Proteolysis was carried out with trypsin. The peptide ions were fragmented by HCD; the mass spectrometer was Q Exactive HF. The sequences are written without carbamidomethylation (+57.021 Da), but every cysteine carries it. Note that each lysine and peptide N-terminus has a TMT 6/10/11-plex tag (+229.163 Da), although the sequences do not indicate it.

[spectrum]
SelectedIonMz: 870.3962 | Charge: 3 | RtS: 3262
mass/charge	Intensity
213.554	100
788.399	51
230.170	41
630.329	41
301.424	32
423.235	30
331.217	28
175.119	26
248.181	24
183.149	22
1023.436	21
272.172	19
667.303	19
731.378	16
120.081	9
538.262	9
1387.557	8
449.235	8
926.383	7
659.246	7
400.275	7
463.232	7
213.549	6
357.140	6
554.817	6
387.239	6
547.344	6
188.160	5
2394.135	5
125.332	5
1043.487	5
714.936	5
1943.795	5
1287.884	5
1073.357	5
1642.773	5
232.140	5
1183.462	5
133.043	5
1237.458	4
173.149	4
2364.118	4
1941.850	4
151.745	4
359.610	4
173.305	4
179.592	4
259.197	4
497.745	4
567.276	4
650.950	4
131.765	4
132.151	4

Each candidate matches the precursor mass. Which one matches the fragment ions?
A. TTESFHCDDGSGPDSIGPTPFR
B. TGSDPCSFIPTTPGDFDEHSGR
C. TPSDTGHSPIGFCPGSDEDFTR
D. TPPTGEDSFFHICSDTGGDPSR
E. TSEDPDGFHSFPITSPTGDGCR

Answer: C

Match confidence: 99%
Ion assignments: 788.399 b6 | 230.170 whole tag | 630.329 b4 | 423.235 y3 | 331.217 b1 | 175.119 y1 | 1023.436 y9 | 667.303 y5 | 731.378 b5 | 120.081 immonium F | 538.262 y4 | 1387.557 y12 | 926.383 y8 | 400.275 a2 | 463.232 b7²⁺ | 357.140 internal PGSD | 1183.462 y10 | 133.043 immonium C(cam) | 497.745 b8-H2O²⁺